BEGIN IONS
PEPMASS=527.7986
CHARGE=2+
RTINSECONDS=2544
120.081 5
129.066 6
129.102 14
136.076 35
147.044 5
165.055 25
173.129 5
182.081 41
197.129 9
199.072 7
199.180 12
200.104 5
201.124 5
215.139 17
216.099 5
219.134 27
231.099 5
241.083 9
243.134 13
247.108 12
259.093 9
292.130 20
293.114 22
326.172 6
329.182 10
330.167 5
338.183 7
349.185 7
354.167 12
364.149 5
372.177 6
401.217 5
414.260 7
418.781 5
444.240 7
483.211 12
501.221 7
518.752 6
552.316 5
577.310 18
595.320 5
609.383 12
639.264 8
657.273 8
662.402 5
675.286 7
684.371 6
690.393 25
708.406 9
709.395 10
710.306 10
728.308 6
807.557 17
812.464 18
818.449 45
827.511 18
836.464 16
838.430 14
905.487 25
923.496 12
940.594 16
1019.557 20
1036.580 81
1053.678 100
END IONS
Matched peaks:
219.134: y2
684.371: y6
812.464: y7
243.134: b2
595.320: b5
708.406: b6
836.464: b7
923.496: b8
201.124: y2-H2O
329.182: y3-H2O
330.167: y3-NH3
577.310: b5-H2O
690.393: b6-H2O
818.449: b7-H2O
905.487: b8-H2O
215.139: a2
338.183: SHI internal
Best match: ELKSHIQSL [confident, 99%]
Calculated mass: 1053.5819 Da | Share of listed intensity explained: 28% | Cleavages seen: 6 of 8 | From protein: Regulation of nuclear pre-mRNA domain-containing protein 1B (RPRD1B, Q9NQG5) | Species: Homo sapiens | Neutral mass: 1053.583 Da | Order taken from the database: E1-L2, S4-H5

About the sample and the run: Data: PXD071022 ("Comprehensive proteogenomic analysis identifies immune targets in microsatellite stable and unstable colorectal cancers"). The sample was taken from Homo sapiens. Sample details: material: primary tumor tissue (colon); clinical group: colorectal signet ring cell carcinoma; extract: HLA class I peptides (W6/32 immunoprecipitation). Digestion protocol: none (no protease). Mass spectrometer: Orbitrap Ascend.